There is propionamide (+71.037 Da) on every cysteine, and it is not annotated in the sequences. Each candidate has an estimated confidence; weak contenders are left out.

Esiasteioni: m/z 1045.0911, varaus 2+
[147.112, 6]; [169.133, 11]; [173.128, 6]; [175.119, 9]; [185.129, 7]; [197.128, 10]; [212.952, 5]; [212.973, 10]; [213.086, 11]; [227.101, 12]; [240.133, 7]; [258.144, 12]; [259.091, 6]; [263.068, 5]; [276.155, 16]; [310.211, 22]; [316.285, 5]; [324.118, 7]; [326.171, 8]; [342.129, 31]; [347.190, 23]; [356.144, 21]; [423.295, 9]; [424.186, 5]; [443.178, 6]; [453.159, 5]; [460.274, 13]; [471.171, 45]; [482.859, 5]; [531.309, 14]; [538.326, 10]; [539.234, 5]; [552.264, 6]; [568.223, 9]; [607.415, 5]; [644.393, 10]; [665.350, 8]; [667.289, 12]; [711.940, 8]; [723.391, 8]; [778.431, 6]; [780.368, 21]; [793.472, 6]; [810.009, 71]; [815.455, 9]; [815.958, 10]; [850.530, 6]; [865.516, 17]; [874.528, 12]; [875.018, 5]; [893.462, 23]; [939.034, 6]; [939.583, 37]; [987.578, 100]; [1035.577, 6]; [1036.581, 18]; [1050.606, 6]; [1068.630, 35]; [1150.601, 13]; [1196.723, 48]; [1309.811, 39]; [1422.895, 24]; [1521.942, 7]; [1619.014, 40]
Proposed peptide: DPEEPVLLKEPVVLALAEK [99%]
Calculated monoisotopic mass: 2088.1718 Da
Precursor mass error: -2.0 ppm
Share of listed intensity explained: 89%
Backbone bonds with an ion: 16 of 18
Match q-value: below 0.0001
Source protein: Aldo-keto reductase family 1 member A1 (AKR1A1, Q3ZCJ2)
Residues: 222-240
Protein's organism: Bos taurus
Neutral mass: 2088.168 Da
Fragment assignments: y1 at 147.112, internal PV-CO at 169.133, internal LA at 185.129, internal PV at 197.128, b2 at 213.086, internal PE at 227.101, y2-H2O at 258.144, internal EE at 259.091, y2 at 276.155, internal PVL at 310.211, b3-H2O at 324.118, internal EPV at 326.171, b3 at 342.129, y3 at 347.190, internal PEE at 356.144, internal PVLL at 423.295, a4 at 443.178, b4-H2O at 453.159, y4 at 460.274, b4 at 471.171, y5 at 531.309, internal PEEPV at 552.264, b5 at 568.223, y6 at 644.393, b12-NH3++ at 665.350, b6 at 667.289, y13++ at 711.940, b13++ at 723.391, b7 at 780.368, y15++ at 810.009, b15++ at 815.455, b15++ isotope at 815.958, y16-H2O++ at 865.516, y16++ at 874.528, b8 at 893.462, y9 at 939.583, y18++ at 987.578, precursor-NH3++ at 1036.581, y10-H2O at 1050.606, y10 at 1068.630, b10 at 1150.601, y11 at 1196.723, y12 at 1309.811, y13 at 1422.895, y14 at 1521.942, y15 at 1619.014

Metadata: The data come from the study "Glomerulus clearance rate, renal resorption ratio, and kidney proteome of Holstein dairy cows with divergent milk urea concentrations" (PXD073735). The biological source of the sample is Bos taurus. Sample conditions: strain: German Holstein; material: kidney cortex and medulla; medium: total mixed ration, 15% crude protein. Proteins were proteolysed with trypsin. Spectrometer: Q Exactive HF.